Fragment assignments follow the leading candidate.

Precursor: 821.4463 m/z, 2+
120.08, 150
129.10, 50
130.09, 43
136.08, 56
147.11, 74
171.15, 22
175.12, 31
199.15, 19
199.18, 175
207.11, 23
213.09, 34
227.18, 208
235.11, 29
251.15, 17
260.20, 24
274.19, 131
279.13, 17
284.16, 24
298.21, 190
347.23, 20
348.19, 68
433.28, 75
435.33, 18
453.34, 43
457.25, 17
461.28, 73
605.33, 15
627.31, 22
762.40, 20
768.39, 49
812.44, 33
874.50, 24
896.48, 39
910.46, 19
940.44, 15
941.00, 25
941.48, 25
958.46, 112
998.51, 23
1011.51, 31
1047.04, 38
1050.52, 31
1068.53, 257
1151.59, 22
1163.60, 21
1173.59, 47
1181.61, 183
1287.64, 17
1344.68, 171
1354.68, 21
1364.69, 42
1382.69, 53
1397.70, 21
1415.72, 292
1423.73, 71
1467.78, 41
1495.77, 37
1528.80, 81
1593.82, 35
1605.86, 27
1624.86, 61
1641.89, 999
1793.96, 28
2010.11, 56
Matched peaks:
129.10 y1-H2O
130.09 y1-NH3
136.08 imm(Y)
147.11 y1
199.18 a2
207.11 int. AY-CO
227.18 b2
235.11 int. AY
260.20 y2
298.21 b3
347.23 y3
348.19 int. LAY
433.28 a4
461.28 b4
605.33 y6
768.39 b7
812.44 precursor-H2O++
874.50 y9
1011.51 y10
1050.52 y11-H2O
1068.53 y11
1163.60 y12-H2O
1181.61 y12
1344.68 y13
1364.69 b14-H2O
1382.69 b14
1397.70 y14-H2O
1415.72 y14
1467.78 a15
1495.77 b15
1528.80 y15
1641.89 precursor
Interpretation: LLAYLGDVAVNGSSIK plus a sodium ion in place of a proton (+21.982 Da), site not determined, probability 0.90
Protein match: Pyruvate carboxylase (SMACR_05967, A0A8S8ZUM7) | Protein positions: 464-479 | Taxon: Sordaria macrospora

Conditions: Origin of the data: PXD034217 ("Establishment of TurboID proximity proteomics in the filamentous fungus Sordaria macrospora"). Source organism: Sordaria macrospora. Sample details: material: mycelium; medium: Sordaria Westergaard's medium with 50 nM biotin and 40 mg/L arginine; time: 4 days growth; treatment: biotin boost 10 µM, 30 min; extract: biotin affinity purification (Strep-Tactin). Cleavage enzyme: trypsin. Acquired on Q Exactive HF. Peaks come from MaxQuant's processed lists, in which most multiply charged fragments are given as 1+.